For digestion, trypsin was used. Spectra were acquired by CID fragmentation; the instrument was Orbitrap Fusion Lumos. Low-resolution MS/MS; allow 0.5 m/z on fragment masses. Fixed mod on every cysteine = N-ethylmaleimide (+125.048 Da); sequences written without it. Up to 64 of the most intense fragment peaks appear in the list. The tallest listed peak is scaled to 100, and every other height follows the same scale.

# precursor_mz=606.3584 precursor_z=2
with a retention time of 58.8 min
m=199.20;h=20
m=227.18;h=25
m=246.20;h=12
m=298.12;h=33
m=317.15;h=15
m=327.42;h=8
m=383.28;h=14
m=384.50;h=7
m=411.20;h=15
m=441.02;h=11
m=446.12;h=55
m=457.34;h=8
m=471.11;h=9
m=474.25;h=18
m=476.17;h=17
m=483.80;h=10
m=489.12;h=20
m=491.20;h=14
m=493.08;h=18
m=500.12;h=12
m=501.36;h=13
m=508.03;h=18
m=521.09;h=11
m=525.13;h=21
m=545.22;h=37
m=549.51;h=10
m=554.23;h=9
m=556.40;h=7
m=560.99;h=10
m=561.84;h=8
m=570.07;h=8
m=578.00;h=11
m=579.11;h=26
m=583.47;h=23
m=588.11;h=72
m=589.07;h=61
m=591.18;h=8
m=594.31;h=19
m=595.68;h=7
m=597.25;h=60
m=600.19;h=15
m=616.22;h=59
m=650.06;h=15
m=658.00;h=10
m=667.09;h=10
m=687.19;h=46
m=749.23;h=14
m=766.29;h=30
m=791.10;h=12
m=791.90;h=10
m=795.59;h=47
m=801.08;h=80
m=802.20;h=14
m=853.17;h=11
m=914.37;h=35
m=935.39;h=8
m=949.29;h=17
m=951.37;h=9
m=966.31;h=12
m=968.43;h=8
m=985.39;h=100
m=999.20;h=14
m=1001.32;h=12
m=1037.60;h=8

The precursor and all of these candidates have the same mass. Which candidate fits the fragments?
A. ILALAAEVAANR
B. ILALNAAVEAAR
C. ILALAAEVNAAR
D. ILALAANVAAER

Answer B: ILALNAAVEAAR.

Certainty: 99%
Ions assigned: 227.18 b2; 298.12 b3; 317.15 y3; 411.20 b4; 446.12 y4; 525.13 b5; 545.22 y5; 597.25 p-H2O^2; 616.22 y6; 687.19 y7; 766.29 b8; 914.37 y9; 966.31 b10; 968.43 y10-NH3; 985.39 y10; 1037.60 b11